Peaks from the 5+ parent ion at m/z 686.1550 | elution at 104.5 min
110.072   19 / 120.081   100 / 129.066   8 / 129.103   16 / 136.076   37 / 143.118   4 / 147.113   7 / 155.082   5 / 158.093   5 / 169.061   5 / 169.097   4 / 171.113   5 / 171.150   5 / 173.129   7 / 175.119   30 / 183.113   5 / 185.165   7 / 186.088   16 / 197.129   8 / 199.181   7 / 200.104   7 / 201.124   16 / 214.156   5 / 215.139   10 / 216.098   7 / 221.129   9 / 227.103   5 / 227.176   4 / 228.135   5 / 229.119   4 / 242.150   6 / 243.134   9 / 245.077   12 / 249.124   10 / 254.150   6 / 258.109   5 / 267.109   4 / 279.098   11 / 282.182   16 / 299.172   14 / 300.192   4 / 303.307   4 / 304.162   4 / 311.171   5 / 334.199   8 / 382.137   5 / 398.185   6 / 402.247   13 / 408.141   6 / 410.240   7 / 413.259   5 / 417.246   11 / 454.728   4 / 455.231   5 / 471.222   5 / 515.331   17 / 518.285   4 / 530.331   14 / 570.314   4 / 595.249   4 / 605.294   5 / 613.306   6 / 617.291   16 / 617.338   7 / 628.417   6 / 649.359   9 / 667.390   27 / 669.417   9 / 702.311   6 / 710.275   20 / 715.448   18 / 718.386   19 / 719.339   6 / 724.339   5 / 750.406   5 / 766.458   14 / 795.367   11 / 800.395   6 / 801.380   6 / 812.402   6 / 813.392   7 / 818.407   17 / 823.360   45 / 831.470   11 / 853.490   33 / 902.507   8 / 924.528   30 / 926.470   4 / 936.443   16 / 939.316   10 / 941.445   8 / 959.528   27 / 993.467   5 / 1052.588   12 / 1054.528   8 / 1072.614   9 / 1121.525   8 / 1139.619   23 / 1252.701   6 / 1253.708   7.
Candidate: AQEHEDLLGQLEAQRQEAQLSQASVHLLER, 0.99
Mods: none
Chemical formula: C144H236N46O51
Calculated monoisotopic mass: 3425.7288 Da
Precursor error: +2.9 ppm
Bonds covered: 18 of 29
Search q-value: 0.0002
From protein: Ciliary rootlet coiled-coil protein 2 (Crocc2, F6XLV1)
Precursor neutral mass: 3425.739 Da
Order not fixed by the main ion series: A1-Q2, E3-E5, L11-Q19
Marked peaks: 175.119: y1, 304.162: y2, 417.246: y3, 530.331: y4, 667.390: y5, 334.199: y5^2, 766.458: y6, 853.490: y7, 924.528: y8, 1052.588: y9, 1139.619: y10, 570.314: y10^2, 1252.701: y11, 200.104: b2, 595.249: b5, 710.275: b6, 823.360: b7, 936.443: b8, 993.467: b9, 1121.525: b10, 158.093: y1-NH3, 518.285: y9-NH3^2, 795.367: a7, 299.172: int. LGQ, 382.137: int. HED, 110.072: H immonium, 1253.708: y11 isotope
Likely co-fragmented peptide: LSVLGAITSVQQR/2 at m/z 686.40, with 201.124: b2, 300.192: b3, 617.338: y5, 718.386: y6, 831.470: y7, 902.507: y8, 959.528: y9, 1072.614: y10

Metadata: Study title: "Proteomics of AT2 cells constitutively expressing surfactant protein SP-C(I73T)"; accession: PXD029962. The sample was obtained from Mus musculus. The sample: strain: C57BL/6J; material: isolated lung alveolar type 2 cells; genotype: wild type (WT/CreERT). Cleavage enzyme: trypsin. Mass spectrometer Q Exactive HF, fragmentation HCD.